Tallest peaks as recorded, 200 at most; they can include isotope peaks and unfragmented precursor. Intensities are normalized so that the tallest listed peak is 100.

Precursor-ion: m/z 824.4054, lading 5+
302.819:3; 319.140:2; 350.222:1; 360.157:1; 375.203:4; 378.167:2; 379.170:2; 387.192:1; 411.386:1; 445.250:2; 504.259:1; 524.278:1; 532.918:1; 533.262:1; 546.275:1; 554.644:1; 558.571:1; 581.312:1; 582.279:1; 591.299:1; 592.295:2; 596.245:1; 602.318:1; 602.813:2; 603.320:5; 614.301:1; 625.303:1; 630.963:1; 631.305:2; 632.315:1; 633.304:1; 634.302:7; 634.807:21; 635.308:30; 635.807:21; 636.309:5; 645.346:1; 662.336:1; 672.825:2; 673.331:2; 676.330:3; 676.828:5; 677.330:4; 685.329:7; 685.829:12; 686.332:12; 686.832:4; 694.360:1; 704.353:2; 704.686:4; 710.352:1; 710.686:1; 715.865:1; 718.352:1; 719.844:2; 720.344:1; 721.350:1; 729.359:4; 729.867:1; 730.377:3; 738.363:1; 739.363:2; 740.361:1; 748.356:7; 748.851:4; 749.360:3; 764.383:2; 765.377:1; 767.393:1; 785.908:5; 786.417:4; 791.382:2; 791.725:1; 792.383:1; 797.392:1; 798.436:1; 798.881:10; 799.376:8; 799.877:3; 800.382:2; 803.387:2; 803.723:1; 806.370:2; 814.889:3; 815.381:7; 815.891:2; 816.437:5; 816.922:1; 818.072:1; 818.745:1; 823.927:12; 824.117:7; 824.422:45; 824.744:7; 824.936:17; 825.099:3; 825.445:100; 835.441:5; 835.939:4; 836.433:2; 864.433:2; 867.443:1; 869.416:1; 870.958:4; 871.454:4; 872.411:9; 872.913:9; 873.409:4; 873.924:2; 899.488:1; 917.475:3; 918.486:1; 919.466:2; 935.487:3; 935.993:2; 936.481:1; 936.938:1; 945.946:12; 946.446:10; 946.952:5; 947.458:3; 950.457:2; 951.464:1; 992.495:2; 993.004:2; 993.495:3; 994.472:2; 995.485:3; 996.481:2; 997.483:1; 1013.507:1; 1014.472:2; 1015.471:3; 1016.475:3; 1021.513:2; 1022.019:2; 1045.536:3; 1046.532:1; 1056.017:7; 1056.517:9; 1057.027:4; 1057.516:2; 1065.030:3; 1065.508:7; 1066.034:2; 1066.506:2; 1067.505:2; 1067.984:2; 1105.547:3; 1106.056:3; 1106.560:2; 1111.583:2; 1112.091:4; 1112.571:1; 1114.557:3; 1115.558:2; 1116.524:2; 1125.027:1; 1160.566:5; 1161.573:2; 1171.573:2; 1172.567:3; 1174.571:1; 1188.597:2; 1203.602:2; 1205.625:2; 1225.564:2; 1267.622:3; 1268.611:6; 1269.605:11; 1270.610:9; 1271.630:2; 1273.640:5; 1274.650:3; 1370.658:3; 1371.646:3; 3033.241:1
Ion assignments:
764.383 → y7
676.330 → y13^2
719.844 → y14^2
748.356 → y15^2
798.881 → y16^2
532.918 → y16^3
872.411 → y17^2
945.946 → y18^2
630.963 → y18^3
995.485 → y19^2
1125.027 → y22^2
350.222 → b3
992.495 → b9
672.825 → b13^2
729.359 → b14^2
785.908 → b15^2
524.278 → b15^3
835.441 → b16^2
870.958 → b17^2
935.487 → b18^2
662.336 → b19^3
1021.513 → b20^2
1065.030 → b21^2
710.352 → b21^3
1114.557 → b22^2
739.363 → y15-H2O^2
936.938 → y18-H2O^2
1116.524 → y22-NH3^2
1056.017 → b21-H2O^2
1105.547 → b22-H2O^2
673.331 → b13^2 isotope
676.828 → y13^2 isotope
677.330 → y13^2 2nd isotope
710.686 → b21^3 isotope
720.344 → y14^2 isotope
729.867 → b14^2 isotope
748.851 → y15^2 isotope
799.376 → y16^2 isotope
799.877 → y16^2 2nd isotope
800.382 → y16^2 3rd isotope
835.939 → b16^2 isotope
836.433 → b16^2 2nd isotope
871.454 → b17^2 isotope
872.913 → y17^2 isotope
873.409 → y17^2 2nd isotope
935.993 → b18^2 isotope
946.446 → y18^2 isotope
946.952 → y18^2 2nd isotope
947.458 → y18^2 3rd isotope
1022.019 → b20^2 isotope
1056.517 → b21-H2O^2 isotope
1057.027 → b21-H2O^2 2nd isotope
1106.056 → b22-H2O^2 isotope
1106.560 → b22-H2O^2 2nd isotope
Peptide call: IVHFSVGHDGSHALLVAEDGSVFFTGSASKGEDGESTKSR
Probability correct: 0.90
Mods: none
Mass error: +3.1 ppm
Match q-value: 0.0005
Precursor neutral mass: 4116.991 Da

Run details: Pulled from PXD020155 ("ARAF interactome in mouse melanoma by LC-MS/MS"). The analysed material came from Mus musculus. Recorded for this sample: strain: NRAS-mutated mouse melanoma cells; material: cultured melanoma cells; medium: HAM F-12 with 10% fetal bovine serum; extract: anti-ARAF immunoprecipitation, on-bead tryptic digest. Proteins were proteolysed with trypsin. Spectra were recorded on Q Exactive HF-X using HCD fragmentation.